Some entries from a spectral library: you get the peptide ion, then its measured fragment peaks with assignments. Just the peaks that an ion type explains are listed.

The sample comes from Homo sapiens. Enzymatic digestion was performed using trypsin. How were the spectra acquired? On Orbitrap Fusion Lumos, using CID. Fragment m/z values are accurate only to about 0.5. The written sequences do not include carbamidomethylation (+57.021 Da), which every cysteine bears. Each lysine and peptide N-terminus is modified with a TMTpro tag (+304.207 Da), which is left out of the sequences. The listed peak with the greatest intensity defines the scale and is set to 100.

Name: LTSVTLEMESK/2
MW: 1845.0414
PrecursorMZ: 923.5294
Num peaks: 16
418.31 20 b1
538.46 32 y2
667.48 28 y3
705.44 35 b4
798.37 40 y4
806.51 47 b5
891.57 40 a6
901.60 65 b6-H2O
914.72 100 precursor-H2O^2
1040.50 25 y6
1048.69 40 b7
1049.80 23 b7 isotope
1141.65 45 y7
1179.64 22 b8
1308.65 41 b9
1428.78 44 y10
Certainty: near certain

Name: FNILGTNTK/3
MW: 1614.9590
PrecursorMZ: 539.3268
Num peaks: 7
451.38 6 y1
476.05 4 b6^2
524.04 5 b7-H2O^2
533.59 100 precursor-H2O^3
552.44 4 y2
583.63 12 b8^2
679.43 1 b3
Certainty: near certain